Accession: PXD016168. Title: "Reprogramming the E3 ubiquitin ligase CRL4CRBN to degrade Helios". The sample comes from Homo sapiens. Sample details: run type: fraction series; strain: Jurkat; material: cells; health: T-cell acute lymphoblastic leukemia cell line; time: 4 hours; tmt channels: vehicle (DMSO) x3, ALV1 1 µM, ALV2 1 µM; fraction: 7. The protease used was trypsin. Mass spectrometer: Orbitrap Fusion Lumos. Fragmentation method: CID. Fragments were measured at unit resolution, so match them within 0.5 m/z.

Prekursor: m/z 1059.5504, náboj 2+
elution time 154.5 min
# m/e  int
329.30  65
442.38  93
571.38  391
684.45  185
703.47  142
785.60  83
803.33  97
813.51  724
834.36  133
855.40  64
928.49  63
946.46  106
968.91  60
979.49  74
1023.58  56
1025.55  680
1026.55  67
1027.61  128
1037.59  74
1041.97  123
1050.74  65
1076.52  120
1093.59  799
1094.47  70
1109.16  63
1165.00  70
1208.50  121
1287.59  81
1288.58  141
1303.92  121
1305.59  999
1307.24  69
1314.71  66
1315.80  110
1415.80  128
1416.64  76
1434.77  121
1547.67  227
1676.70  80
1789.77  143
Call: [+229.1629]-VLELEPN[+0.9840]NFEATNELR
Match confidence: very high
Modified residues: a TMT 6/10/11-plex tag on the N-terminus and deamidation on N7; Chemical formula: C90[13C]4H149N22[15N]O32; Monoisotopic mass: 2117.0844 Da; Error: +0.9 ppm; Intensity explained: 79%; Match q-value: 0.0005; Species: Homo sapiens
Annotated peaks: y11+ 1305.59; y9+ 1093.59; b5+ 813.51; b7+ 1025.55; b3+ 571.38; y13+ 1547.67; b4+ 684.45; y15+ 1789.77; y6+ 703.47; y11-NH3+ 1288.58; b10+ 1415.80; y12+ 1434.77; y10+ 1208.50; y9-NH3+ 1076.52; b2+ 442.38; a5+ 785.60; y11-H2O+ 1287.59; y14+ 1676.70; y8+ 979.49; y9+ isotope 1094.47; b7+ isotope 1026.55; b1+ 329.30; precursor-H2O++ 1050.74